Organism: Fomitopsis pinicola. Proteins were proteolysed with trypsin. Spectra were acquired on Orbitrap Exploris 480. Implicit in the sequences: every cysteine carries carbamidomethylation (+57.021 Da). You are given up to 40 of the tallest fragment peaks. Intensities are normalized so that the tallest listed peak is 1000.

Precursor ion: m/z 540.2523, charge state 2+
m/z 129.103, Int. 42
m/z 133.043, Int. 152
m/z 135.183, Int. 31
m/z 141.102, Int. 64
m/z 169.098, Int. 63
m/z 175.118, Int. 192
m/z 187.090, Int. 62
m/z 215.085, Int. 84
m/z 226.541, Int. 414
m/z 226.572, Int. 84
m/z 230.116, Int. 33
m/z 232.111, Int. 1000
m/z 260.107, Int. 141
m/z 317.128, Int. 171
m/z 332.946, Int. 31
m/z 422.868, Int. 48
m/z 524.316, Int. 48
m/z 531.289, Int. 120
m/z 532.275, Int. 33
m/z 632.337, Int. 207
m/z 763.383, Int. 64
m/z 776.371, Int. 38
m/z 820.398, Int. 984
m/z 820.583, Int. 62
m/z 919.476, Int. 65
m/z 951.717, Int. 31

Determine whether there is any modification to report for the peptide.
Modifications to report: none.

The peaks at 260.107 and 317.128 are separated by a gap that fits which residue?
gap=57.021; residue=glycine (G); residue mass=57.021

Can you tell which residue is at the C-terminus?
Arginine [R].

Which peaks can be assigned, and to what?
175.12,y1
531.29,y5
632.34,y6
763.38,y7
820.40,y8
260.11,b2
317.13,b3
133.04,a1
232.11,a2
230.12,internal TGA

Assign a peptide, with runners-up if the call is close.
CVGMTGAVER
Reliability: almost certain, 99%
Other possibilities: none

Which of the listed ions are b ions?
b2 and b3.

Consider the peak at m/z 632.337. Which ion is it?
Ion: y6. m/z: 632.337. Corresponds to the last 6 residues (TGAVER), charge 1+.

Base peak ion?
The ion a2 accounts for m/z 232.111: the first 2 residues (CV), charge 1+, minus CO.

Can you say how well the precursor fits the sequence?
The mass error is +0.1 ppm, as the calculated m/z is 540.2523.